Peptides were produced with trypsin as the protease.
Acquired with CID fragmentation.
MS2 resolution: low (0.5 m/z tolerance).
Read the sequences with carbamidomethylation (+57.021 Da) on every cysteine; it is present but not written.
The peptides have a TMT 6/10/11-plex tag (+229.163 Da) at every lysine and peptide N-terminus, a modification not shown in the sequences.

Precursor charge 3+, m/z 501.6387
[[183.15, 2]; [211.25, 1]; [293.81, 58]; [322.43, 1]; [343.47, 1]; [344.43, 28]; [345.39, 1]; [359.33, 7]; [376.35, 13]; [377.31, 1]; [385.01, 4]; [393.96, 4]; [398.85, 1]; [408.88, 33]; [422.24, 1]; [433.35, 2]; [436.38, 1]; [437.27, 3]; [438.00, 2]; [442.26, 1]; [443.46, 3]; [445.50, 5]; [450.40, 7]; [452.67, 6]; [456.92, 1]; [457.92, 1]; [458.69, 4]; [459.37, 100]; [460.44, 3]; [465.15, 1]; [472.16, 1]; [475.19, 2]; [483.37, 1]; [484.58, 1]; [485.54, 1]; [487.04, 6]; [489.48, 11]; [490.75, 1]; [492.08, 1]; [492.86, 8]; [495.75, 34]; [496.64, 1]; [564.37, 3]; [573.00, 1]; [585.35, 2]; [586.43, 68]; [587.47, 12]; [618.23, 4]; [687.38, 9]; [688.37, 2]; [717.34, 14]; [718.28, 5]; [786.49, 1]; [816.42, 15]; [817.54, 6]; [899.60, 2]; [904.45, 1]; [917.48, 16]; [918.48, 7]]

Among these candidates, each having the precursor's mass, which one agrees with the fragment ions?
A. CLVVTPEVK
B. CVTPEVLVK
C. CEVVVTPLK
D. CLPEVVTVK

Answer: C
Matched ions (b and y): 3 for A, 8 for B, 14 for C and 3 for D.

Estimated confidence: confident
Peak labels: b6^2 at 459.37 | y3 at 586.43 | y3^2 at 293.81 | precursor-H2O^3 at 495.75 | b5^2 at 408.88 | y4^2 at 344.43 | b6 at 917.48 | b5 at 816.42 | b4 at 717.34 | y1 at 376.35 | y3 M+1 at 587.47 | y2 at 489.48 | y4 at 687.38 | y7^2 at 492.86 | b6 M+1 at 918.48 | b6-H2O^2 at 450.40 | b5 M+1 at 817.54 | b4 M+1 at 718.28 | b3 at 618.23 | y5^2 at 393.96 | b8^2 at 564.37 | y6^2 at 443.46 | y4 M+1 at 688.37 | y1 M+1 at 377.31